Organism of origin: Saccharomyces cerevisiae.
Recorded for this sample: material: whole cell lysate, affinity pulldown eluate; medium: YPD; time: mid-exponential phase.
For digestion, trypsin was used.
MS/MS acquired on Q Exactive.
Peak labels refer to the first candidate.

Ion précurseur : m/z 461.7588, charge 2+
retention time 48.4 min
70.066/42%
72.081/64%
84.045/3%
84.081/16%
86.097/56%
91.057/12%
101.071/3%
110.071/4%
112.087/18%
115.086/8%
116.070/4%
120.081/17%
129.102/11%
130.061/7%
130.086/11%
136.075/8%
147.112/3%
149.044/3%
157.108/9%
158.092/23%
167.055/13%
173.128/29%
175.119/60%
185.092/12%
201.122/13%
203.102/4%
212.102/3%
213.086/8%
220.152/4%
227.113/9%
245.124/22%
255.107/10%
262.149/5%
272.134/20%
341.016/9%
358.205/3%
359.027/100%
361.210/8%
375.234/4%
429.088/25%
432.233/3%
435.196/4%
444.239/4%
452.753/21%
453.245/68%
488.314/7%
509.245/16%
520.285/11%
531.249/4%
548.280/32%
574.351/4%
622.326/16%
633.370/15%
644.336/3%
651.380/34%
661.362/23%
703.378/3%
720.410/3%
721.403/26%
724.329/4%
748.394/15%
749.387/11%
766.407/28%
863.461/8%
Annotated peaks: precursor-17^2 at 453.245; y1 at 175.119; L/I immonium at 86.097; y5 at 651.380; b4 at 548.280; internal IS-28 at 173.128; y6 at 766.407; y1-17 at 158.092; b5 at 661.362; y2-17 at 245.124; precursor-18^2 at 452.753; b2 at 272.134; R-17 immonium at 112.087; y5-18 at 633.370; b6 at 748.394; internal IS at 201.122; y6-17 at 749.387; a4 at 520.285; b2-17 at 255.107; y1-18 at 157.108; Y immonium at 136.075; y4 at 488.314; y2 at 262.149; b3 at 435.196; b4-17 at 531.249; y3 at 375.234; y3-17 at 358.205; b5-17 at 644.336
ID: RDYIISR (firm, 99%)
Modifications: none
Formula: C40H67N13O12
Precursor error: -0.2 ppm
Matched intensity: 53%
Bonds covered: 6 of 6
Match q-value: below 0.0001